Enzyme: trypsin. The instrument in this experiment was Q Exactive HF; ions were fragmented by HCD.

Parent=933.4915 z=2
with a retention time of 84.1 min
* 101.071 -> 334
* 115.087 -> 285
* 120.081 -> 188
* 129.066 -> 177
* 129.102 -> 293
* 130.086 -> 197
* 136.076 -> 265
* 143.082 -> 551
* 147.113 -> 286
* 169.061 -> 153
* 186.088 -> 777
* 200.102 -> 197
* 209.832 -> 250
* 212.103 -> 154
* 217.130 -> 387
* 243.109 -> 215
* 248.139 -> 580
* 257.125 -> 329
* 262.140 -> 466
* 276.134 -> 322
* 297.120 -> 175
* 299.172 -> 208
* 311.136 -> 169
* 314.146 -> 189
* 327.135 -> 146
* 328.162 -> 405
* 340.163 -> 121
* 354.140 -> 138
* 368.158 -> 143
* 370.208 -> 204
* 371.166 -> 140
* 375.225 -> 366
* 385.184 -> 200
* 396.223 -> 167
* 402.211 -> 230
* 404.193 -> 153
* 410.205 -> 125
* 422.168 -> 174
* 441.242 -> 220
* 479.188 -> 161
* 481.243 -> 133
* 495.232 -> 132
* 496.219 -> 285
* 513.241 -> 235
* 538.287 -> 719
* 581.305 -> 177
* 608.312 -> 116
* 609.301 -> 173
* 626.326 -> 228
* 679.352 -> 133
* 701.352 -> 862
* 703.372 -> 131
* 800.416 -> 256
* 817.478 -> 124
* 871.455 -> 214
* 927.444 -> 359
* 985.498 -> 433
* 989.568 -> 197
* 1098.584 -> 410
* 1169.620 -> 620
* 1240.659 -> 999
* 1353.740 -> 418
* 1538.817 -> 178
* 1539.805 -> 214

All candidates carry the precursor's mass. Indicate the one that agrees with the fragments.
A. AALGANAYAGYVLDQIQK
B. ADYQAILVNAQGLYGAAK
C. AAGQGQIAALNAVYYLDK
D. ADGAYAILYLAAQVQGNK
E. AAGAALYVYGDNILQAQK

Choice C, AAGQGQIAALNAVYYLDK. Count the b and y ions that match: 2 for A, 1 for B, 19 for C, 1 for D and 3 for E.

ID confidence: 99%
Assignments: 1240.659 y11 | 701.352 y5 | 186.088 int(GQ) | 538.287 y4 | 1169.620 y10 | 143.082 b2 | 262.140 y2 | 985.498 y8 | 1353.740 y12 | 1098.584 y9 | 328.162 b4 | 375.225 y3 | 101.071 immonium Q | 257.125 int(AGQ) | 129.102 y1-H2O | 147.113 y1 | 115.087 a2 | 496.219 b6-NH3 | 136.076 immonium Y | 800.416 y6 | 513.241 b6 | 626.326 b7 | 243.109 int(GQG) | 871.455 y7 | 299.172 int(GQI) | 370.208 int(GQIA) | 385.184 b5 | 130.086 y1-NH3 | 200.102 b3 | 314.146 int(QGQ) | 1538.817 y14 | 129.066 int(AG) | 609.301 b7-NH3 | 311.136 b4-NH3 | 327.135 int(YY) | 368.158 b5-NH3 | 371.166 int(GQGQ) | 679.352 b8-H2O | 495.232 b6-H2O | 608.312 b7-H2O